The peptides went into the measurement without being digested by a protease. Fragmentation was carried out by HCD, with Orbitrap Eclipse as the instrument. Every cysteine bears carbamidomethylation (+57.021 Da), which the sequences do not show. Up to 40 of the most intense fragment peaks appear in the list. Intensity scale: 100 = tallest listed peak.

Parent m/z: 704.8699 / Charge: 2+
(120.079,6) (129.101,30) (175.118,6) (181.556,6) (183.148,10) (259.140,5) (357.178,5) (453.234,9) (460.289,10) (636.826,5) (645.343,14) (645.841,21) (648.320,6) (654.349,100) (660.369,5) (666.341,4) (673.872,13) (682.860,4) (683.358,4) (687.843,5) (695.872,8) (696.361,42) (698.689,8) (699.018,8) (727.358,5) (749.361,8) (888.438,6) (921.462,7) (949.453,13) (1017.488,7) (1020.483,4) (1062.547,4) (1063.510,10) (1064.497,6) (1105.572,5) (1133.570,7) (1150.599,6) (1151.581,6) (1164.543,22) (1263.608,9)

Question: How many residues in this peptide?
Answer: The peptide has 11 residues.

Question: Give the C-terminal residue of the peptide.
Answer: Threonine, T.

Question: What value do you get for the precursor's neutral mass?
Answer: 1407.725 Da, obtained as 2 × (m/z − 1.00728).

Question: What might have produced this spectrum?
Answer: KVFERCELART
How sure: 99%
Runners-up: nothing close

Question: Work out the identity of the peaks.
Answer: 460.29 y4, 749.36 y6, 453.23 y7++, 949.45 b7, 1062.55 b8, 1133.57 b9, 645.34 b10++, 259.14 y2-NH3, 888.44 y7-NH3, 1017.49 y8-NH3, 1164.54 y9-NH3, 1263.61 y10-NH3, 636.83 b10-NH3++, 921.46 a7, 695.87 p-H2O++, 696.36 p-NH3++, 120.08 imm F, 645.84 b10++ isotope

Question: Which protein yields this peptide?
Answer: Lysozyme C (LYZ, P61626), residues 19 to 29.

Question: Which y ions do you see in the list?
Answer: y4, y6 and y7.

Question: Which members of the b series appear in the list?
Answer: b7, b8, b9 and b10.

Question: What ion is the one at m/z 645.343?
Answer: m/z 645.343, ion b10++, the first 10 residues (KVFERCELAR), charge 2+.